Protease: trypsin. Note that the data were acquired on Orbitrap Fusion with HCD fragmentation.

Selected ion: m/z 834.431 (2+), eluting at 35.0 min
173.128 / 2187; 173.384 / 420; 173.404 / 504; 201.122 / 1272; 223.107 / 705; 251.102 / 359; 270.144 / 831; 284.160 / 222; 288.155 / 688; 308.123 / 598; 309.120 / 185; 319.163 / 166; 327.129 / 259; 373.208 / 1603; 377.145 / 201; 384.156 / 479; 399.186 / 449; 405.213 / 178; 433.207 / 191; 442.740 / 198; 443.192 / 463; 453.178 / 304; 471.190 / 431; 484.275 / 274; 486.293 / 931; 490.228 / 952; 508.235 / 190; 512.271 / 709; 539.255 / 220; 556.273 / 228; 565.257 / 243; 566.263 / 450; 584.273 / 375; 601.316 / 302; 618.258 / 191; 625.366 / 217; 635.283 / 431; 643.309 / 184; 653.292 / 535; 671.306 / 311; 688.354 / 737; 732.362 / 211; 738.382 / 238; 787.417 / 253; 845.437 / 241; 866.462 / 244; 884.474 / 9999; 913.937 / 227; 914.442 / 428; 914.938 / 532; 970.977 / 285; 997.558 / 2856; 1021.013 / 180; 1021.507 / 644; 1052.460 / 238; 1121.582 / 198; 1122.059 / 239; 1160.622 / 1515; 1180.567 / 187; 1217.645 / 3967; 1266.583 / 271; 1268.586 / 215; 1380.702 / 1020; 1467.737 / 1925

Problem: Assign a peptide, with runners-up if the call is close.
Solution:
  SISYGYLPVSDLPQ[Deamidated]K	0.98

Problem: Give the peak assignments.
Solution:
- a2, 173.13
- b2, 201.12
- internal SY-CO, 223.11
- internal SY, 251.10
- b3-H2O, 270.14
- internal PVS, 284.16
- b3, 288.16
- internal SYG, 308.12
- y3, 373.21
- internal YGY, 384.16
- internal PVSD, 399.19
- b4-H2O, 433.21
- y8++, 442.74
- internal SYGY, 471.19
- y4, 486.29
- b5-H2O, 490.23
- b5, 508.24
- internal PVSDL, 512.27
- y5, 601.32
- a6, 643.31
- b6-H2O, 653.29
- b6, 671.31
- y6, 688.35
- y7, 787.42
- y8-H2O, 866.46
- y8, 884.47
- y9, 997.56
- y10, 1160.62
- y11, 1217.65
- y12, 1380.70
- y13, 1467.74

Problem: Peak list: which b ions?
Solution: b2, b3, b5 and b6.

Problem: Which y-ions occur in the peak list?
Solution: y3, y4, y5, y6, y7, y8, y9, y10, y11, y12 and y13.

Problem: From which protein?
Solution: Oligopeptide-binding protein AppA (appA1, A0A0D8FR19), residues 304 to 318.